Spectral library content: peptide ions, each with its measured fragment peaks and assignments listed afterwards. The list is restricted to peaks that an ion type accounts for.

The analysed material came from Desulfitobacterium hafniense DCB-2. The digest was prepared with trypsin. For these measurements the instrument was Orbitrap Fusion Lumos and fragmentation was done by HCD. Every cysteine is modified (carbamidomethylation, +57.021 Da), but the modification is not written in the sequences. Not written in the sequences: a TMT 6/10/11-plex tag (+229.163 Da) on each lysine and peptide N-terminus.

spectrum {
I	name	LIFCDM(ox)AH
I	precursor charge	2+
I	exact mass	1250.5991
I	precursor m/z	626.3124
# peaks
110.072 65 = H immonium
120.082 18 = F immonium
133.044 5 = C(cam) immonium
156.078 100 = y1
209.105 6 = y2-H2O
227.116 16 = y2
230.172 51 = intact tag
276.067 5 = int CD
310.154 7 = y3-CH4SO
315.262 15 = a1
343.257 37 = b1
423.137 4 = int FCD
425.181 3 = y4-CH4SO
428.347 6 = a2
456.342 54 = b2
575.417 6 = a3
594.313 7 = parent-CH4SO^2
603.412 26 = b3
735.448 5 = a4
763.443 8 = b4
850.477 5 = a5
878.470 85 = b5
961.508 21 = b6-CH4SO
1025.508 5 = b6
1032.545 10 = b7-CH4SO
}
Match probability: 99%